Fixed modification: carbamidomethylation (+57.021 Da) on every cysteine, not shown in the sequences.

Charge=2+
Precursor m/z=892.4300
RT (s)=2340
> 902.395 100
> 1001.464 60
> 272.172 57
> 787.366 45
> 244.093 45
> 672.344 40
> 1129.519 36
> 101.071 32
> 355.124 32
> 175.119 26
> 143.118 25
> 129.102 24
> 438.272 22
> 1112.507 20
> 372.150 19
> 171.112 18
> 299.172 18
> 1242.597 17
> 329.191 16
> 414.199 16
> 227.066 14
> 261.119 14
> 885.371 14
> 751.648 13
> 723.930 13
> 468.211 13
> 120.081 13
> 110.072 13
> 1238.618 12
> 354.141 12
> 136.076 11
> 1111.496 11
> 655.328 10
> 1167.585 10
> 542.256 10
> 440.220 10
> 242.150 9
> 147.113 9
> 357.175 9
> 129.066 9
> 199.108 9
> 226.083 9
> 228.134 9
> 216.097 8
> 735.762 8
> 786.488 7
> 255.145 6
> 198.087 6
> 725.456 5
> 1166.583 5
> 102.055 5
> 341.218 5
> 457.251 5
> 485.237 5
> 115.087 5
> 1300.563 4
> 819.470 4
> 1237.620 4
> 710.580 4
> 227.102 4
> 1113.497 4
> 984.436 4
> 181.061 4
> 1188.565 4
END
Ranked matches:
* AVQDQLQVN(+0.98)DNTQGPR (98%)
Modifications: deamidation on N9 | Theoretical neutral mass: 1782.8497 Da | Mass error: -2.4 ppm | Intensity explained: 68% | Bond coverage: 13 of 15 | Protein: Nesprin-3 (SYNE3, Q6ZMZ3) | Neutral mass: 1782.845 Da
Peak labels:
* 101.07 = imm. Q
* 143.12 = a2+
* 171.11 = b2+
* 175.12 = y1+
* 198.09 = internal NT-H2O
* 216.10 = internal NT
* 228.13 = internal VQ
* 242.15 = internal QL
* 244.09 = internal QD
* 255.15 = y2-NH3+
* 272.17 = y2+
* 299.17 = b3+
* 329.19 = y3+
* 341.22 = internal LQV
* 357.18 = internal DQL
* 372.15 = internal QDQ
* 414.20 = b4+
* 440.22 = y4-NH3+
* 457.25 = y4+
* 485.24 = internal QDQL
* 542.26 = b5+
* 672.34 = y6+
* 787.37 = y7+
* 885.37 = y8-NH3+
* 902.40 = y8+
* 984.44 = y9-NH3+
* 1001.46 = y9+
* 1111.50 = y10-H2O+
* 1112.51 = b10+
* 1129.52 = y10+
* 1242.60 = y11+

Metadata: Sample: Homo sapiens. Recorded for this sample: material: peripheral blood mononuclear cells; treatment: inflammatory stimulation; extract: nuclear proteins; method: Q Exactive LC-MS/MS. Enzyme used for proteolysis: trypsin. The method of fragmentation was HCD.